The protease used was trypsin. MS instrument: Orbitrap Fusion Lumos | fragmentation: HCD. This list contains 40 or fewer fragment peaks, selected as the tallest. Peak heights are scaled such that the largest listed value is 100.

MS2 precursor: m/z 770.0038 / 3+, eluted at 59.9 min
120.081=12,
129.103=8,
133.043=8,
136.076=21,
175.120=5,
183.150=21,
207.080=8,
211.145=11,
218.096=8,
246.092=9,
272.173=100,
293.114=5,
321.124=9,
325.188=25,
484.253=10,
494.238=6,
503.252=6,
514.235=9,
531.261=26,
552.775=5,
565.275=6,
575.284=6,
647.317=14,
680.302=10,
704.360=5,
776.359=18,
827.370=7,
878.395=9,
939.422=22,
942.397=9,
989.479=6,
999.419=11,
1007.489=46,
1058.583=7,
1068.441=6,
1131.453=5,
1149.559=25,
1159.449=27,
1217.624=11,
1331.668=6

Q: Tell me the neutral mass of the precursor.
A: Mass (neutral) 2306.990 Da, computed as (m/z − 1.00728) × 3.

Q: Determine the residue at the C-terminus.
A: That is arginine (R).

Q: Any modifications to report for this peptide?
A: Yes. Modification list: carbamidomethylation on C11.

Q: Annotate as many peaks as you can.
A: y1 at 175.120, y2 at 272.173, y4 at 484.253, y5 at 647.317, y6 at 776.359, y7 at 939.422, y9 at 1149.559, y9^2+ at 575.284, b5 at 494.238, b6 at 565.275, b7 at 680.302, b8 at 827.370, b9 at 942.397, b10 at 999.419, b11 at 1159.449, a11 at 1131.453, internal PL-CO at 183.150, internal PL at 211.145, internal YE at 293.114, internal PLYE at 503.252, imm(F) at 120.081, imm(C(cam)) at 133.043, imm(Y) at 136.076

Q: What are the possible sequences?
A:
* DAHGLADFDGC[Carbamidomethyl]PLYEYPDPR: 99%

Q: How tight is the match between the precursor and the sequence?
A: Calculation gives m/z 770.0040, hence an error of -0.3 ppm.